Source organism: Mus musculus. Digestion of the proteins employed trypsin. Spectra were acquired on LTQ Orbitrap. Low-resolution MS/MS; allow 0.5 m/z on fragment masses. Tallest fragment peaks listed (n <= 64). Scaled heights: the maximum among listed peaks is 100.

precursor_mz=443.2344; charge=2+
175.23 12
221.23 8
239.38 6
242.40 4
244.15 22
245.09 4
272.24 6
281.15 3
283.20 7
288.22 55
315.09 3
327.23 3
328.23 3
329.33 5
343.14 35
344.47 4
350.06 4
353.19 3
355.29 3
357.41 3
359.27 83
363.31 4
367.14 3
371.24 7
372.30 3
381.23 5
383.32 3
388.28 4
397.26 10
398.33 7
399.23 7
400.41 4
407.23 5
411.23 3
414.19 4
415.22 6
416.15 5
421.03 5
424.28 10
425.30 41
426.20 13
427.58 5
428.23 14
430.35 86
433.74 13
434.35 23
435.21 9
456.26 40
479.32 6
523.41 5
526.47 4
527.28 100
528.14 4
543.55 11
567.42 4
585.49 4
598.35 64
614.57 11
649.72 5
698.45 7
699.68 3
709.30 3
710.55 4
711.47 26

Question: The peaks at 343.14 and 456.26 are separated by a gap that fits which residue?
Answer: The residue mass of leucine or isoleucine (L/I) is 113.08, which matches the gap of 113.12.

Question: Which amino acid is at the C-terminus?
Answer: Arginine (R)

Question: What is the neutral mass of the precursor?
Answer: The value is 884.454 Da, the product of (m/z − 1.00728) and 2.

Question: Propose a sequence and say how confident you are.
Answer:
1) [Gln->pyro-Glu]-QC[Carbamidomethyl]ALAALR (confidence 98%)

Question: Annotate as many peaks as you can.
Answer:
y1+: 175.23
a2+: 244.15
y2+: 288.22
a3+: 315.09
b3+: 343.14
y3+: 359.27
a4+: 428.23
y4+: 430.35
p-H2O++: 434.35
b4+: 456.26
b5+: 527.28
b5+ M+1: 528.14
y5+: 543.55
b6+: 598.35
y6+: 614.57
b7+: 711.47